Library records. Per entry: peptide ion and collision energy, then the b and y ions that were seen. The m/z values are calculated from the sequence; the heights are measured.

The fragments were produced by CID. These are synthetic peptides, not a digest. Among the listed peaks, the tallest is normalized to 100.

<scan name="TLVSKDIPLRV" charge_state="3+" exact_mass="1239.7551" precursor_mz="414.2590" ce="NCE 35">
<m_z>215.139 242.666 314.207 356.721 379.226 387.271 464.285 484.324 513.819 529.334 562.345 570.361 644.361 757.445</m_z>
<abundance>18.99 18.01 2.00 2.00 11.00 3.00 13.00 26.00 100.00 1.00 1.00 4.00 5.00 5.00</abundance>
<ion>"b2+" "y4++" "b3+" "y6++" "b7++" "y3+" "y8++" "y4+" "y9++" "b5+" "b10++" "y10++" "b6+" "b7+"</ion>
</scan>

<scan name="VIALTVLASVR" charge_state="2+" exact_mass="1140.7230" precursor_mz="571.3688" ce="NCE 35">
<m_z>175.119 213.160 274.187 284.197 361.219 397.281 432.257 465.293 498.329 521.835 545.341 597.397 644.409 710.481 745.457 781.518 858.541 868.550 929.578 967.619</m_z>
<abundance>6.00 28.00 22.00 29.00 100.00 29.00 93.02 3.00 26.00 4.00 85.99 47.00 47.00 48.00 85.99 49.00 24.00 11.00 99.02 3.00</abundance>
<ion>"y1+" "b2+" "y2+" "b3+" "y3+" "b4+" "y4+" "y9++" "b5+" "y10++" "y5+" "b6+" "y6+" "b7+" "y7+" "b8+" "y8+" "b9+" "y9+" "b10+"</ion>
</scan>

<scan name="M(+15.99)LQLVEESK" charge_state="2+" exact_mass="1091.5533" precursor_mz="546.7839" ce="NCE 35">
<m_z>234.145 261.127 363.187 389.185 416.724 492.230 502.269 591.298 601.338 704.383 730.380 832.441 859.423 945.525 946.455</m_z>
<abundance>18.01 28.00 14.00 37.99 4.00 77.00 27.00 47.00 32.01 77.98 10.00 100.00 13.00 6.00 7.00</abundance>
<ion>"y2+" "b2+" "y3+" "b3+" "y7++" "y4+" "b4+" "y5+" "b5+" "y6+" "b6+" "y7+" "b7+" "y8+" "b8+"</ion>
</scan>